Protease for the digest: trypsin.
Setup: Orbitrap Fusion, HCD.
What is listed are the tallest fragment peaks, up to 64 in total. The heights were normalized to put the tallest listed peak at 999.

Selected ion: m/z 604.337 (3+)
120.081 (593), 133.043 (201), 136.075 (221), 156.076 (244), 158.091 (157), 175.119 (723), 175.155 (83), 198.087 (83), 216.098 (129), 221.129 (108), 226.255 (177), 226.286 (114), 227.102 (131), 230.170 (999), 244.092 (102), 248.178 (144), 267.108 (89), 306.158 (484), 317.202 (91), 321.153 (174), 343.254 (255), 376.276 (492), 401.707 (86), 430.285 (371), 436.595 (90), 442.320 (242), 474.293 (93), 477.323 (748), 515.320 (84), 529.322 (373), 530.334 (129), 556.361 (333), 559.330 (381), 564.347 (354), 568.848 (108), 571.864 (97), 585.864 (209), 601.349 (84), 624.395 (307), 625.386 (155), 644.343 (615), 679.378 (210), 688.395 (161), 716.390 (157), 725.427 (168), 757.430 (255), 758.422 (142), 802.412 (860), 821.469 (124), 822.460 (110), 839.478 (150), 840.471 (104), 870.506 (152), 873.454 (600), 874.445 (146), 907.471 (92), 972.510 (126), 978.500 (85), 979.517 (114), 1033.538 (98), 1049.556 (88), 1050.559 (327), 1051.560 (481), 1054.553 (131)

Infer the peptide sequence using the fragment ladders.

Converting the precursor at m/z 604.337 (3+) to neutral mass gives 1809.989 Da.

y series, read from the C-terminus, beginning at water plus a proton (19.018):
y1 376.276: +357.258 = K(+229.16)
y2 477.323: +101.047 = T
y3 624.395: +147.072 = F
y4 725.427: +101.032 = T
y5 839.478: +114.051 = N
The last y ion falls 971.52 short of MH+, which corresponds to a stretch that the mass alone does not identify

b ions: N-terminus first, starting mass one proton (1.007):
b1 317.202: +316.195 = S with the terminal +229.16
b2 430.285: +113.083 = L/I
b3 559.330: +129.045 = E
b5 802.412: +243.082 = tentatively D + Q, or E + N, or G + W, order unknown
b6 873.454: +71.042 = A
b7 972.510: +99.056 = V

These steps get as far as [TMT6plex]-SLE[243.082 Da]AVNTFTK[TMT6plex], leaving the gaps open. L stands for leucine or isoleucine, which have the same mass.

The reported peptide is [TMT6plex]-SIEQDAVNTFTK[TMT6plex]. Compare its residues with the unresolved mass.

Gap 243.082 -> QD (243.086)
The whole peptide comes to 1809.988 Da, against 1809.989 measured.

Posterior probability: 99%
Peak labels: 120.081 is immonium F, 230.170 is tag ion, 317.202 is b1+, 376.276 is y1+, 430.285 is b2+, 477.323 is y2+, 559.330 is b3+, 624.395 is y3+, 725.427 is y4+, 802.412 is b5+, 821.469 is y5-H2O+, 822.460 is y5-NH3+, 839.478 is y5+, 873.454 is b6+, 972.510 is b7+